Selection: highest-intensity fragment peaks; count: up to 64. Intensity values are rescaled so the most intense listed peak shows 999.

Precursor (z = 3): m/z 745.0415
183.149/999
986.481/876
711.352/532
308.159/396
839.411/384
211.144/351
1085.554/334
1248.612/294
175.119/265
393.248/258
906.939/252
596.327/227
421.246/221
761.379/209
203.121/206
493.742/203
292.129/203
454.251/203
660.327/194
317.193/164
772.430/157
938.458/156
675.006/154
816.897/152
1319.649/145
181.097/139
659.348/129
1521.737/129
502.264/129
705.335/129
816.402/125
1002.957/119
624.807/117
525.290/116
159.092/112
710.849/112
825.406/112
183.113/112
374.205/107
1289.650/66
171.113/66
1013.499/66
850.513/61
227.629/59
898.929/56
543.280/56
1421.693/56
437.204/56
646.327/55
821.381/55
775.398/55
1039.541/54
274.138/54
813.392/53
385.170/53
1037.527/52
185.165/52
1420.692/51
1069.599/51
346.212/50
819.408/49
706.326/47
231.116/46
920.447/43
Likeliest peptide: [Gln->pyro-Glu]-QVPIYQTTAYVFQDAAHAAR (confidence 99%)
Molecular formula: C102H149N27O30
Theoretical neutral mass: 2232.0964 Da
Bonds covered: 17 of 19
Order not fixed by the main ion series: Q1-V2
Matched peaks:
175.12 → y1
183.11 → a2
183.15 → int(PI-CO)
211.14 → int(PI)
227.63 → y4 2+
274.14 → int(TTA)
308.16 → b3
317.19 → y3
374.21 → int(PIY)
393.25 → a4
421.25 → b4
437.20 → int(TTAY)
454.25 → y4
493.74 → y9 2+
502.26 → int(PIYQ)
525.29 → y5
543.28 → y10 2+
596.33 → y6
624.81 → y11 2+
660.33 → y12 2+
675.01 → y18 3+
710.85 → y13 2+
711.35 → y7
761.38 → y14 2+
816.40 → y15-H2O 2+
816.90 → y15-NH3 2+
825.41 → y15 2+
839.41 → y8
906.94 → y16 2+
986.48 → y9
1085.55 → y10
1248.61 → y11
1319.65 → y12
1420.69 → y13
1421.69 → y13 13C
1521.74 → y14
Probably co-isolated: GAYGLDGLYVGVPTVIGAGGIER (3+, m/z 745.40): b3 292.13, y7 659.35, y8 772.43, y11 1069.60

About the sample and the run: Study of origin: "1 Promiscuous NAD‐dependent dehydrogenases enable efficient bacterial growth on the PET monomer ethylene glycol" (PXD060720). Species of origin: Paracoccus denitrificans SD1. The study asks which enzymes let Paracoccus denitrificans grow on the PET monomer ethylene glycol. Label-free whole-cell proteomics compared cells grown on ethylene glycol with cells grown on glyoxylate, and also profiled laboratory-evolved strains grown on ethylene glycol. Recorded for this sample: material: cells. Cleavage enzyme: trypsin. Instrument and fragmentation method: Orbitrap Exploris 480, HCD.